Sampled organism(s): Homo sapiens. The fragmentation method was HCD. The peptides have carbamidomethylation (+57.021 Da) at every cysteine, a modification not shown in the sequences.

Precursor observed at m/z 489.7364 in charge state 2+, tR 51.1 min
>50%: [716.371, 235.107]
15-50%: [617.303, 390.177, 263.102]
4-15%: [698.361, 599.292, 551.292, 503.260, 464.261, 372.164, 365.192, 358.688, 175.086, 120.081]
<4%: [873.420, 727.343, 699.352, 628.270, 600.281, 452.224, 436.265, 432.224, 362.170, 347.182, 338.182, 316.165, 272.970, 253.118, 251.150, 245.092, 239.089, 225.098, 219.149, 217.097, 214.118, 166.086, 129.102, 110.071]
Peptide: DFVNLHSF, 0.99
Modifications: none | Molecular formula: C46H63N11O13 | Calculated monoisotopic mass: 977.4607 Da | Precursor error: -2.5 ppm | Cleavages seen: 7 of 7 | Protein's organism: Homo sapiens
Ion assignments: imm(H) 110.071; imm(F) 120.081; y(1) 166.086; internal VN 214.118; internal HS 225.098; a(2) 235.107; b(2)-H2O 245.092; internal LH 251.150; y(2) 253.118; b(2) 263.102; internal LHS 338.182; y(6)^2+ 358.688; b(3) 362.170; internal NLH 365.192; y(3)-H2O 372.164; y(3) 390.177; y(7)^2+ 432.224; internal NLHS 452.224; internal VNLH 464.261; y(4) 503.260; y(5)-H2O 599.292; y(5)-NH3 600.281; y(5) 617.303; y(6)-H2O 698.361; y(6) 716.371